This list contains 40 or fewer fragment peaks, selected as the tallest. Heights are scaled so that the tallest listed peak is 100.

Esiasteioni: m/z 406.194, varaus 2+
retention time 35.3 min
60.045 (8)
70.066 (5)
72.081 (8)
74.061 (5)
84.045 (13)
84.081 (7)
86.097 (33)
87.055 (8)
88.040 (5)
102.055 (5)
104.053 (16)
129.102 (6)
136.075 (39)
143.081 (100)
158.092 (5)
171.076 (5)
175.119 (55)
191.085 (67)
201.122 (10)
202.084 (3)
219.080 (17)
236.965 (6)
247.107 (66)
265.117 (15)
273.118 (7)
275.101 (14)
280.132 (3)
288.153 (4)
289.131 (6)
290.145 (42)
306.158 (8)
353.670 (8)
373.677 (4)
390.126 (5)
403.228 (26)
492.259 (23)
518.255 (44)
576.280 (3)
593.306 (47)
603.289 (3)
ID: SMTSVMR [secure]
PTMs: none
Formula: C31H58N10O11S2
Monoisotopic mass: 810.3728 Da
Intensity explained: 37%
Bonds covered: 4 of 6
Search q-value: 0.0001
Protein: Enoyl-CoA hydratase (BATR1942_02825, A0ABN3ZBH4)
Taxon: Bacillus atrophaeus
Observed mass: 810.373 Da
Order not shown by the fragments: S1-M2, S4-V5
Marked peaks: 60.045 (a1); 72.081 (imm V); 74.061 (imm T); 104.053 (imm M); 158.092 (y1-NH3); 175.119 (y1); 191.085 (a2); 219.080 (b2); 288.153 (y5-H2O++); 289.131 (y2-NH3); 306.158 (y2); 353.670 (y6-H2O++); 492.259 (y4); 576.280 (y5-NH3); 593.306 (y5)

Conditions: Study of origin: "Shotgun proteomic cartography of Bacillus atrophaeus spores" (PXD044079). organism=Bacillus atrophaeus ATCC 9372. The proteins were cleaved with trypsin. What were the spectra measured on? Q Exactive HF.